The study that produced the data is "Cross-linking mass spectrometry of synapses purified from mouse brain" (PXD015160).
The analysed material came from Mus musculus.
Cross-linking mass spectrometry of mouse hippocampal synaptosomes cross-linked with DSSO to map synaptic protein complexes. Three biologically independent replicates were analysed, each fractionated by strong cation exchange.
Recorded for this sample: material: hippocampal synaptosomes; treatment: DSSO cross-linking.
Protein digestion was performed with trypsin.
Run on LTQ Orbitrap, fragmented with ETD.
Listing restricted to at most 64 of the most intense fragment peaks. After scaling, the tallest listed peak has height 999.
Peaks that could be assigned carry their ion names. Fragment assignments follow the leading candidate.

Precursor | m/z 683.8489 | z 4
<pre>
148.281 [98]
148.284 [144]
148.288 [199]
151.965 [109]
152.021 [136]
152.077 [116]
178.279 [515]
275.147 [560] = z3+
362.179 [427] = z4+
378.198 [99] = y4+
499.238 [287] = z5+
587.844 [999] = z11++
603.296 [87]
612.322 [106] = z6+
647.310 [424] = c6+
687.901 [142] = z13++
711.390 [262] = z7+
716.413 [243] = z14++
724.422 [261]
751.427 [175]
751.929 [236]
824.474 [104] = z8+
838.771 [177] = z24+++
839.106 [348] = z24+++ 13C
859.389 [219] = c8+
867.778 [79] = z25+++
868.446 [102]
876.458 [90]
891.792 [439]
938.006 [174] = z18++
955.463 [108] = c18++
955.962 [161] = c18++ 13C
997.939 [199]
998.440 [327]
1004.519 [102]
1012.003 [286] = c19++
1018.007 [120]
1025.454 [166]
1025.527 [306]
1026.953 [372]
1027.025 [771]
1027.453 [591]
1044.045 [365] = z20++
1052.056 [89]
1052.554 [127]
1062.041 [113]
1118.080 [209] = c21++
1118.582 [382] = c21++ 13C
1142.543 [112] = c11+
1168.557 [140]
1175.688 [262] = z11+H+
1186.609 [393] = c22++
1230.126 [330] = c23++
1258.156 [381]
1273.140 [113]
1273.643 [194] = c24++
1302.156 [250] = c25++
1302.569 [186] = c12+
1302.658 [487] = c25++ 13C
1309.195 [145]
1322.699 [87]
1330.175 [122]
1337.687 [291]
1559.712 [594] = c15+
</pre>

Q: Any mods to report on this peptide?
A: Yes, record carbamidomethylation on C12.

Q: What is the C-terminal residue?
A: K, that is, lysine.

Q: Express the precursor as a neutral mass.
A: The m/z less the proton mass (1.00728), all multiplied by 4, is 2731.366 Da.

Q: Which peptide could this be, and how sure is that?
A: DSSPSRDPSPVC(cam)GSLRPPIVIHSSGK, probability 99%

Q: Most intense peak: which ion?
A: That's z11++ at m/z 587.844, in other words the last 11 residues (RPPIVIHSSGK), charge 2+.